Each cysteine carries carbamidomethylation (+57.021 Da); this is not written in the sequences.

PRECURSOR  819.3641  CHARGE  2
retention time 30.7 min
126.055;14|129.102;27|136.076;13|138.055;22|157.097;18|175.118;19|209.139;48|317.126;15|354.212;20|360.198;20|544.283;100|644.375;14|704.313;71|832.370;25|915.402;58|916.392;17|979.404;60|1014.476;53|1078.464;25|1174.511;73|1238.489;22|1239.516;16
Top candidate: GVGSVCVM[Oxidation]QCPSGQR, probability 0.99
Modifications: oxidation on M8
Monoisotopic mass: 1636.7120 Da
Mass error: +1.0 ppm
Bonds covered: 9 of 14
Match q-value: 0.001
Organism: Dreissena polymorpha
Precursor neutral mass: 1636.714 Da
Peak identities: y5 = 544.283 | y10-CH4SO = 1174.511 | y6 = 704.313 | y8 = 979.404 | y8-CH4SO = 915.402 | y9-CH4SO = 1014.476 | a2 = 129.102 | y7 = 832.370 | y9 = 1078.464 | y10 = 1238.489 | y3 = 360.198 | y1 = 175.118 | b2 = 157.097 | b9-H2O = 916.392

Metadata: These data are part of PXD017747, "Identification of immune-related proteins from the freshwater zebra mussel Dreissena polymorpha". The biological material was derived from Dreissena polymorpha. Digested with trypsin. Spectra were acquired on Q Exactive HF.